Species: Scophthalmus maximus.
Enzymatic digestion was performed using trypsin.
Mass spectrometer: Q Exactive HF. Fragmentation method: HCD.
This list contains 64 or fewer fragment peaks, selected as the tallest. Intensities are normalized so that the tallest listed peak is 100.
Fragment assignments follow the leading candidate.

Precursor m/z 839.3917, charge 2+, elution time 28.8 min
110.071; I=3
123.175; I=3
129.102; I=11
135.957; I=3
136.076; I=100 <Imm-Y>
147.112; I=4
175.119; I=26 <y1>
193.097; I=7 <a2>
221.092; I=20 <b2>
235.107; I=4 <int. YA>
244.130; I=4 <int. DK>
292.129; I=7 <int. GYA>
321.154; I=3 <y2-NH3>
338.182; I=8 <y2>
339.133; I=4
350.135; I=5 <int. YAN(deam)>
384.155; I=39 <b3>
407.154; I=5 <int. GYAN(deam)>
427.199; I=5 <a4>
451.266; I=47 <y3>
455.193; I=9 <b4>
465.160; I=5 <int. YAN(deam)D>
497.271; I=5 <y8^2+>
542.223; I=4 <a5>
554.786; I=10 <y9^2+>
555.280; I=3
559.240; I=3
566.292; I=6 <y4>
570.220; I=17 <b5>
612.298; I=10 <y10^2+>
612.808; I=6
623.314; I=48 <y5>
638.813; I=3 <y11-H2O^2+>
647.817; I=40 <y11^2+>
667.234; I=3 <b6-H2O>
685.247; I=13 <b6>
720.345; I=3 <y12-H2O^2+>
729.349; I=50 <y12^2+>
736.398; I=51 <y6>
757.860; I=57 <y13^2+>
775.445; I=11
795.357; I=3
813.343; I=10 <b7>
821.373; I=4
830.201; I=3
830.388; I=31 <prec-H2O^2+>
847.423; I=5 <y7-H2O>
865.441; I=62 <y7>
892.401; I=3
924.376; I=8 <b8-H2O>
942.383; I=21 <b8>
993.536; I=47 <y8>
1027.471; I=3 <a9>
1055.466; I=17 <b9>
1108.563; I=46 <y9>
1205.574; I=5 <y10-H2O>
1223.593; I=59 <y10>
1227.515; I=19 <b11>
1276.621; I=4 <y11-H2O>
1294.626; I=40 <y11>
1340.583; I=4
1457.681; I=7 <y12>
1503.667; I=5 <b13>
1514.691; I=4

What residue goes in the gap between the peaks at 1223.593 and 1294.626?
Delta = 71.033; match: alanine (A) (residue mass 71.037).

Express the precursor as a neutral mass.
From (m/z − 1.00728) × 2 we get 1676.769 Da.

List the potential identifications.
YGYAN(deam)DKEIGDLYR - 99%

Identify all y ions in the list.
y1, y2, y3, y4, y5, y6, y7, y8, y9, y10, y11, y12 and y13.

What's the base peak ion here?
mz=136.076; ion=Imm-Y; description=the immonium ion of tyrosine

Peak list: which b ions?
b2, b3, b4, b5, b6, b7, b8, b9, b11 and b13.

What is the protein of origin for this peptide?
alpha-glucosidase (si, A0A8D3C296), residues 1222 to 1235; the same sequence is also encoded elsewhere (other genes: 1).